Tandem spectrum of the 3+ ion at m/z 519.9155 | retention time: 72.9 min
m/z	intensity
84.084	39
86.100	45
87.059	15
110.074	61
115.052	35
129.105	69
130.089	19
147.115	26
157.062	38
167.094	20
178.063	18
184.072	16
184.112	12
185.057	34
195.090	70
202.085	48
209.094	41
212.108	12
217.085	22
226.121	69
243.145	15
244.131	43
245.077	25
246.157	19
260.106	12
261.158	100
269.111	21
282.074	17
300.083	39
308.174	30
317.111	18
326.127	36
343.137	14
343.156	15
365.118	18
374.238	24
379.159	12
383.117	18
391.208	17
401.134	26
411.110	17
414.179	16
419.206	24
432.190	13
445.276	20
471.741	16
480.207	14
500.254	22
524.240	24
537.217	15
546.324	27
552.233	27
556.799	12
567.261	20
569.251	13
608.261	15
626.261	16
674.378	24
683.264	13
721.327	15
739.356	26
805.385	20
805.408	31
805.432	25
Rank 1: SNDELGHMQTAINK
How sure: very strong
Formula: C63H104N20O24S
Calculated mass: 1556.7253 Da
Cleavages seen: 12 of 13
Source protein: Methyl-accepting chemotaxis protein (EC547_07310, A0AB37UXN8)
Species: Helicobacter pylori
Measured neutral mass: 1556.725 Da
Marked peaks:
84.084	39	?
86.100	45	?
87.059	15	?
110.074	61	?
115.052	35	?
129.105	69	?
130.089	19	y1-NH3
147.115	26	y1
157.062	38	?
167.094	20	?
178.063	18	?
184.072	16	b2-H2O
184.112	12	?
185.057	34	b2-NH3
195.090	70	?
202.085	48	b2
209.094	41	?
212.108	12	?
217.085	22	?
226.121	69	?
243.145	15	y2-H2O
244.131	43	y2-NH3
245.077	25	?
246.157	19	?
260.106	12	?
261.158	100	y2
269.111	21	?
282.074	17	?
300.083	39	b3-NH3
308.174	30	int LGH
317.111	18	b3
326.127	36	int GHM
343.137	14	?
343.156	15	?
365.118	18	?
374.238	24	y3
379.159	12	?
383.117	18	?
391.208	17	?
401.134	26	?
411.110	17	?
414.179	16	?
419.206	24	?
432.190	13	int MQTA
445.276	20	y4
471.741	16	y8^2
480.207	14	?
500.254	22	y9^2
524.240	24	?
537.217	15	?
546.324	27	y5
552.233	27	?
556.799	12	y10^2
567.261	20	?
569.251	13	?
608.261	15	?
626.261	16	?
674.378	24	y6
683.264	13	?
721.327	15	?
739.356	26	?
805.385	20	?
805.408	31	?
805.432	25	y7

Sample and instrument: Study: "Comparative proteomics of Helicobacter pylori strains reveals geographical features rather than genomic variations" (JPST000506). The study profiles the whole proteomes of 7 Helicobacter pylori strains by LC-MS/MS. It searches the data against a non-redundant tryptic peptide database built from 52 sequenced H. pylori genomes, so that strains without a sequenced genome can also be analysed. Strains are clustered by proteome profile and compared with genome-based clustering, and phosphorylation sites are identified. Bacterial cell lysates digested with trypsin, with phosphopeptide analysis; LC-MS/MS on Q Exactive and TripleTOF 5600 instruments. Experimental condition: organism: Helicobacter pylori. Digested with trypsin.